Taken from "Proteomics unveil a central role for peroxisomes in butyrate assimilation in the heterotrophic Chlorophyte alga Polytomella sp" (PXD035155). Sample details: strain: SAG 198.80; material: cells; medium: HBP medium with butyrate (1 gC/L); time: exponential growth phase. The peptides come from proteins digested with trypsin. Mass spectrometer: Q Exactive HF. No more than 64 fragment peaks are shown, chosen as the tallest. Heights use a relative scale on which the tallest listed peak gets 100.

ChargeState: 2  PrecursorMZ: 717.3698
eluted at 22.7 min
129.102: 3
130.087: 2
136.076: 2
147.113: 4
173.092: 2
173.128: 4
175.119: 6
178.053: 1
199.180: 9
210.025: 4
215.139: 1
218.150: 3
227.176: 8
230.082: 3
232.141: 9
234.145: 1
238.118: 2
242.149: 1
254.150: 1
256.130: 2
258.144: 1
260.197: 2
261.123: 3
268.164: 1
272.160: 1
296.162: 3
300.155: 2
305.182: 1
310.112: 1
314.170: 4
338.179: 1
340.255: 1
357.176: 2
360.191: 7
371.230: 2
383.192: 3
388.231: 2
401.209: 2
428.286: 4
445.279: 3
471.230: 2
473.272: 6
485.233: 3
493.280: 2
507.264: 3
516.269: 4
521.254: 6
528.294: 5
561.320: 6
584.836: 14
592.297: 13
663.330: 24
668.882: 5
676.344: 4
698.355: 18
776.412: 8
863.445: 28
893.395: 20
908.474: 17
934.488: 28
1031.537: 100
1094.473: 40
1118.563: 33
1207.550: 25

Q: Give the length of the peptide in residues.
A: The peptide has 13 residues.

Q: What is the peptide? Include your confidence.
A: LLLSNGC[Carbamidomethyl]DTAEIK
Probability: 0.99

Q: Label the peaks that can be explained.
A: 147.113 = y1 | 260.197 = y2 | 561.320 = y5 | 676.344 = y6 | 893.395 = y8 | 1094.473 = y10 | 1207.550 = y11 | 227.176 = b2 | 340.255 = b3 | 129.102 = y1-H2O | 130.087 = y1-NH3 | 371.230 = y3-H2O | 199.180 = a2 | 314.170 = internal AEI

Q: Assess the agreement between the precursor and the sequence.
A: The calculated m/z comes out at 717.3689, for an error of +1.3 ppm.

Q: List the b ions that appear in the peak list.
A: b2 and b3.